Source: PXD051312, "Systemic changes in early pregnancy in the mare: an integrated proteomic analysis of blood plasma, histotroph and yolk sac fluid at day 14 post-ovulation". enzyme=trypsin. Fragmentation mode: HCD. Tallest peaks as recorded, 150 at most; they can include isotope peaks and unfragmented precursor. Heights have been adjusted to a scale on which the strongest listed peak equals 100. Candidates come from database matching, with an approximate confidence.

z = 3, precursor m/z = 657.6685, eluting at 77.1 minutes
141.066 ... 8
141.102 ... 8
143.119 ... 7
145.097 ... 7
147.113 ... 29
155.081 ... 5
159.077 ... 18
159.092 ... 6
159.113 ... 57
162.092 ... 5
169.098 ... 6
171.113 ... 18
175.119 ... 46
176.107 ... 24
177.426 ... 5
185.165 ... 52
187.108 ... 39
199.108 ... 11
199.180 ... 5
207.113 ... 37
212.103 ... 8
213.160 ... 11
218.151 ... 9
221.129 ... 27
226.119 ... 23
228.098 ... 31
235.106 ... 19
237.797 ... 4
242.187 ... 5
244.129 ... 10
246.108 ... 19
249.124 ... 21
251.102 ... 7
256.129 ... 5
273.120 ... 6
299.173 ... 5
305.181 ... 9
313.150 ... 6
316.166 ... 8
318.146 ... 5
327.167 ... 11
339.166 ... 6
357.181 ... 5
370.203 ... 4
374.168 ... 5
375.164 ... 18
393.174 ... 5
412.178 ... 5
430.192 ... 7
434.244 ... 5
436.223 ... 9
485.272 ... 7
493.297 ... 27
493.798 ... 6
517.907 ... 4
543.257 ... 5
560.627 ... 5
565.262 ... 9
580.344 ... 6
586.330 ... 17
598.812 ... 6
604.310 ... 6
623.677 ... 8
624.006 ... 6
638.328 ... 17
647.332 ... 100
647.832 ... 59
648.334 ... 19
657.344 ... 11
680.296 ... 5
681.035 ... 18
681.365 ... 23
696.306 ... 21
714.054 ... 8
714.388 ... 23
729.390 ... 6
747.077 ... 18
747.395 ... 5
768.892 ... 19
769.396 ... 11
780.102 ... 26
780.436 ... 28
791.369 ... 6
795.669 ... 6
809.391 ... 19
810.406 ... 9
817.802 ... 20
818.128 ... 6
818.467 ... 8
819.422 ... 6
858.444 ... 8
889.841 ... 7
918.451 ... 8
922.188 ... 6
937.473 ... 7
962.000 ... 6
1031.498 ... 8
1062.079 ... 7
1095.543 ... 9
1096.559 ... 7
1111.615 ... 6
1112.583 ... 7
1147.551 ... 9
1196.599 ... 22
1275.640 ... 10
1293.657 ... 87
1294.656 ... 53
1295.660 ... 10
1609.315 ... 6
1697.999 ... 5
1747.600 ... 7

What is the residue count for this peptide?
Residues: 19.

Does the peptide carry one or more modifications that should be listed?
No modification to report.

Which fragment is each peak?
ion	m/z
y1	147.113
a2	159.113
b2-H2O	169.098
b2	187.108
y2	218.151
internal GSV-H2O	226.119
internal TGS-H2O	228.098
internal GSV	244.129
internal TGS	246.108
internal PTG	256.129
y3	305.181
b3-H2O	316.166
internal SFTG	393.174
y4	436.223
internal PTGTK	485.272
y5	565.262
y11^2	598.812
y12-H2O^2	638.328
y12^2	647.332
y12^2 iso1	647.832
y12^2 iso2	648.334
y6	696.306
y15^2	768.892
y15^2 iso1	769.396
y7-H2O	791.369
y7	809.391
y16-H2O^2	810.406
y16^2	819.422
b9-H2O	858.444
y8	937.473
y10	1095.543
y11	1196.599
y12-H2O	1275.640
y12	1293.657
y12 iso1	1294.656
y12 iso2	1295.660

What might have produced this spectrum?
- VSFTGSVPTGTKIMEMSAK (prob. 0.99)

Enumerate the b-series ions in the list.
b2.

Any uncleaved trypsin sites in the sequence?
Total missed: 1 (after K12).

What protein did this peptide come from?
4-trimethylaminobutyraldehyde dehydrogenase (A0A9L0S1T3), residues 252 to 270 (not unique: other genes encoding it, 2).

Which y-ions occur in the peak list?
y1, y2, y3, y4, y5, y6, y7, y8, y10, y11, y12, y15 and y16.